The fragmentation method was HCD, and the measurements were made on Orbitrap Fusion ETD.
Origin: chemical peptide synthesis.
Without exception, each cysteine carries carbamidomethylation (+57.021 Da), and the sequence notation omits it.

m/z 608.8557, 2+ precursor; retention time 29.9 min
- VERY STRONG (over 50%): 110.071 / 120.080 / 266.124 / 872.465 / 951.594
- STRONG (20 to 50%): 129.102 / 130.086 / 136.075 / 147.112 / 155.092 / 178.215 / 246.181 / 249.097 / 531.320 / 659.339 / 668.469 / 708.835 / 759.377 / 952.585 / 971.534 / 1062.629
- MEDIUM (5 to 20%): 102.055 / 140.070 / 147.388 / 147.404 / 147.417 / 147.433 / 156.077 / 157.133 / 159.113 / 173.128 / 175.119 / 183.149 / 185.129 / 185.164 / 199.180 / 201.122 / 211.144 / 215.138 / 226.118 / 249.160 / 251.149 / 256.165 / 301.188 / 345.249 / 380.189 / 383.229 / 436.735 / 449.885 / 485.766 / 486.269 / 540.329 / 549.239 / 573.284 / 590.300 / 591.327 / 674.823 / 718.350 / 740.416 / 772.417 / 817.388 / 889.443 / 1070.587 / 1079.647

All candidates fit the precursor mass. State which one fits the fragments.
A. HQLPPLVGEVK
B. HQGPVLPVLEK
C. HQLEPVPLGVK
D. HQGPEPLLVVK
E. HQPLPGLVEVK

Final answer: D, HQGPEPLLVVK.

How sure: firm
Explained peaks:
ion	m/z
y1	147.112
y2	246.181
y3	345.249
y6	668.469
y9	951.594
y10	1079.647
y10++	540.329
b2	266.124
b5	549.239
b7	759.377
b7++	380.189
b8	872.465
b8++	436.735
b9	971.534
b9++	486.269
b10	1070.587
y1-H2O	129.102
y1-NH3	130.086
y10-NH3	1062.629
y10-H2O++	531.320
b2-NH3	249.097
internal PL-CO	183.149
internal PL	211.144
immonium E	102.055
immonium H	110.071
y9 isotope	952.585